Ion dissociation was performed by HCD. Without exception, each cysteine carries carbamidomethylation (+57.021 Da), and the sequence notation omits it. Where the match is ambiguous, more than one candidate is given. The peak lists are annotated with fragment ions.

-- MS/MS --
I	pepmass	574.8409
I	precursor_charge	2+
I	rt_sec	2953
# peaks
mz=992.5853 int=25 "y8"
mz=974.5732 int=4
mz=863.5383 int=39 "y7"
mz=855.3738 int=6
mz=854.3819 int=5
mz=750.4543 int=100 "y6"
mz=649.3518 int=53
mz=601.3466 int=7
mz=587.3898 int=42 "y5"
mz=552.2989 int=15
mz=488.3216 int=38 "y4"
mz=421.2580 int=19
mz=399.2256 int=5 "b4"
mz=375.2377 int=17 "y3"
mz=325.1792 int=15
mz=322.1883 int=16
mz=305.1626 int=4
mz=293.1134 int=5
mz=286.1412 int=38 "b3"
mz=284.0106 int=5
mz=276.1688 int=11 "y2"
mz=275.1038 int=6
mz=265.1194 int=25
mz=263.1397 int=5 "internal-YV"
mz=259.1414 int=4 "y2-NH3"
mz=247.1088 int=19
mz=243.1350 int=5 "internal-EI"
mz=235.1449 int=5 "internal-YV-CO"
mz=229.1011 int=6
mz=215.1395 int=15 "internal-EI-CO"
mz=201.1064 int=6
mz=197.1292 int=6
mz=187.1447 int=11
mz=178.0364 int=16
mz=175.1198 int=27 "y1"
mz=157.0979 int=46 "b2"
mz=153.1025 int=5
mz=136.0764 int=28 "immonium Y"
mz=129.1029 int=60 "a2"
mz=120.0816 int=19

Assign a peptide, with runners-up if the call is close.
GVEIYVIVTR - 99%

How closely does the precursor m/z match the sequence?
The m/z calculates to 574.8373, so the error is +6.2 ppm.

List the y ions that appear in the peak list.
y1, y2, y3, y4, y5, y6, y7 and y8.